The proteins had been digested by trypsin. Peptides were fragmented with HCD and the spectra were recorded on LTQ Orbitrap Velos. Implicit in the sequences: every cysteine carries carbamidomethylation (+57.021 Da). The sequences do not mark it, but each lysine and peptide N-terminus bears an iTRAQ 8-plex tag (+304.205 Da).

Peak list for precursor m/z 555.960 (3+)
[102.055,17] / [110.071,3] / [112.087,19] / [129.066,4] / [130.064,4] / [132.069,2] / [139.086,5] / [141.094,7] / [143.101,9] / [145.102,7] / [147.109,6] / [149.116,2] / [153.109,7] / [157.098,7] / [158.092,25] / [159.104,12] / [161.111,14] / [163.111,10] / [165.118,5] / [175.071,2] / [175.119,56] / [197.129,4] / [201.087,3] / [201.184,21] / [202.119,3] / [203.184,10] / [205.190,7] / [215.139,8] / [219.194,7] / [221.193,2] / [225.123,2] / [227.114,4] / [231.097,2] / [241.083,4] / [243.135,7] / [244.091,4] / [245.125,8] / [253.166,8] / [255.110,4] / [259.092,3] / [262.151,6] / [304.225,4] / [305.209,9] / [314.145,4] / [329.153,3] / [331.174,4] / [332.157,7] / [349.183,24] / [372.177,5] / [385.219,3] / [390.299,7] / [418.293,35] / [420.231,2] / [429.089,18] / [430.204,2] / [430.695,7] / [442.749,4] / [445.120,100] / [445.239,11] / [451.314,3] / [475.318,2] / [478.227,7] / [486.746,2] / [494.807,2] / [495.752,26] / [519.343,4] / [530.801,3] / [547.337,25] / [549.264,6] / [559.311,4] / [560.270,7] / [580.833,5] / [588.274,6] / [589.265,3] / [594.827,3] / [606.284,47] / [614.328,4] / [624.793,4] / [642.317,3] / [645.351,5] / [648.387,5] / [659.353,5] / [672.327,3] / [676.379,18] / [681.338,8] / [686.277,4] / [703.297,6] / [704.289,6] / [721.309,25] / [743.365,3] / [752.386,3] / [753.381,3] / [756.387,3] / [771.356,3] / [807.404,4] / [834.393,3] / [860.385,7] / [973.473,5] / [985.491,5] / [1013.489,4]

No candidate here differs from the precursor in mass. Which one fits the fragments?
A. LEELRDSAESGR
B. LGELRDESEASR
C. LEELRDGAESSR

C (LEELRDGAESSR). The counts of b and y ions that match are 10 for A, 8 for B and 17 for C.

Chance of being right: 0.99
Assigned peaks:
| m/z | ion |
|---|---|
| 175.119 | y1 |
| 262.151 | y2 |
| 349.183 | y3 |
| 478.227 | y4 |
| 549.264 | y5 |
| 606.284 | y6 |
| 721.309 | y7 |
| 495.752 | y9²⁺ |
| 560.270 | y10²⁺ |
| 624.793 | y11²⁺ |
| 418.293 | b1 |
| 547.337 | b2 |
| 676.379 | b3 |
| 530.801 | b6²⁺ |
| 559.311 | b7²⁺ |
| 594.827 | b8²⁺ |
| 659.353 | b9²⁺ |
| 158.092 | y1-NH3 |
| 245.125 | y2-NH3 |
| 331.174 | y3-H2O |
| 332.157 | y3-NH3 |
| 588.274 | y6-H2O |
| 589.265 | y6-NH3 |
| 703.297 | y7-H2O |
| 704.289 | y7-NH3 |
| 860.385 | y8-NH3 |
| 430.204 | y8-H2O²⁺ |
| 430.695 | y8-NH3²⁺ |
| 973.473 | y9-NH3 |
| 486.746 | y9-H2O²⁺ |
| 390.299 | a1 |
| 519.343 | a2 |
| 648.387 | a3 |
| 129.066 | int. GA |
| 175.071 | int. SS |
| 201.087 | int. AE |
| 215.139 | int. EL-CO |
| 225.123 | int. EL-H2O |
| 231.097 | int. EE-CO |
| 241.083 | int. EE-H2O |
| 243.135 | int. EL |
| 244.091 | int. DGA |
| 259.092 | int. EE |
| 329.153 | int. RDG |
| 372.177 | int. EEL |
| 385.219 | int. LRD |
| 102.055 | immonium E |
| 112.087 | immonium R-NH3 |
| 305.209 | intact tag |